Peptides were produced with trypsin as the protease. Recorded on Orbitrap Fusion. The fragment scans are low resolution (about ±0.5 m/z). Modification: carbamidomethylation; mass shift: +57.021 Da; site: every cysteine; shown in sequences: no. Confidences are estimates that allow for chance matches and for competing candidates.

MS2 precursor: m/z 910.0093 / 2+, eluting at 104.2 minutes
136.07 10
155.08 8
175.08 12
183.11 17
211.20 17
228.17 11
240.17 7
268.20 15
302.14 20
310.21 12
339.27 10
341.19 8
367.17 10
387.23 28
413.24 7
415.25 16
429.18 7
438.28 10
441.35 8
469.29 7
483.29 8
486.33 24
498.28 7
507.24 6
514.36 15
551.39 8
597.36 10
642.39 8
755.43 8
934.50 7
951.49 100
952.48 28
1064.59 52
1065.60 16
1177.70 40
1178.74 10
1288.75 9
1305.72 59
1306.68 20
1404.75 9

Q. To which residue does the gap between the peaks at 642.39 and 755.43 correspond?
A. The gap amounts to 113.04; the matching residue is leucine or isoleucine (L/I) at residue mass 113.08.

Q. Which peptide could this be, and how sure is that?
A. FGPLVQILPSAVTSSFR
Certainty: 0.99

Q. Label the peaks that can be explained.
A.
| m/z | ion |
|---|---|
| 175.08 | y1 |
| 597.36 | y5 |
| 951.49 | y9 |
| 1064.59 | y10 |
| 1177.70 | y11 |
| 1305.72 | y12 |
| 1404.75 | y13 |
| 302.14 | b3 |
| 415.25 | b4 |
| 514.36 | b5 |
| 642.39 | b6 |
| 755.43 | b7 |
| 934.50 | y9-NH3 |
| 1288.75 | y12-NH3 |
| 387.23 | a4 |
| 486.33 | a5 |
| 952.48 | y9 13C |
| 1065.60 | y10 13C |
| 1178.74 | y11 13C |
| 1306.68 | y12 13C |

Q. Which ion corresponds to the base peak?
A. Ion: y9. m/z: 951.49. Corresponds to the last 9 residues (PSAVTSSFR), charge 1+.

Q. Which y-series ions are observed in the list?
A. y1, y5, y9, y10, y11, y12 and y13.

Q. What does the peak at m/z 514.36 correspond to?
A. m/z 514.36 is identified as b5, representing the first 5 residues (FGPLV), charge 1+.

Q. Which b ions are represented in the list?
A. b3, b4, b5, b6 and b7.